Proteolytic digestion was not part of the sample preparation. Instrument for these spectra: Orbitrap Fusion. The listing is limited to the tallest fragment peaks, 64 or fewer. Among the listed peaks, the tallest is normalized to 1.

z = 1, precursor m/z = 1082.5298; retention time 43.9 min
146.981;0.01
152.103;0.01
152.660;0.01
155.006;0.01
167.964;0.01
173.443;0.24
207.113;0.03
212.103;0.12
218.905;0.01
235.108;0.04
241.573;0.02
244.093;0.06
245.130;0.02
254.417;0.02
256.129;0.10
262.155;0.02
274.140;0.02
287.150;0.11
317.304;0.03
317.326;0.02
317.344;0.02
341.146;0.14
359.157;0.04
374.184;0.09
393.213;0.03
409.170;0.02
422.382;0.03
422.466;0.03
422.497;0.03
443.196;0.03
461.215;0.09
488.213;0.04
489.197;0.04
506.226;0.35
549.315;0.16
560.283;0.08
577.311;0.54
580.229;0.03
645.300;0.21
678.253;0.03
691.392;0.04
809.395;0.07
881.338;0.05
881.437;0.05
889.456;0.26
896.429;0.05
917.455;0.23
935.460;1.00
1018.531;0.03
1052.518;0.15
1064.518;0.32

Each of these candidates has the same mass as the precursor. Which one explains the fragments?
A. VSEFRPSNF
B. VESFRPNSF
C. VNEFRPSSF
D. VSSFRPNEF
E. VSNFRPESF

D, namely VSSFRPNEF.

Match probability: 0.99
Peak assignments: 274.140 -> b3 | 341.146 -> PNE internal | 409.170 -> y3 | 488.213 -> y4-18 | 489.197 -> y4-17 | 506.226 -> y4 | 549.315 -> a5 | 560.283 -> b5-17 | 577.311 -> b5 | 645.300 -> y5-17 | 809.395 -> y6 | 889.456 -> a8 | 896.429 -> y7 | 917.455 -> b8 | 1064.518 -> precursor-18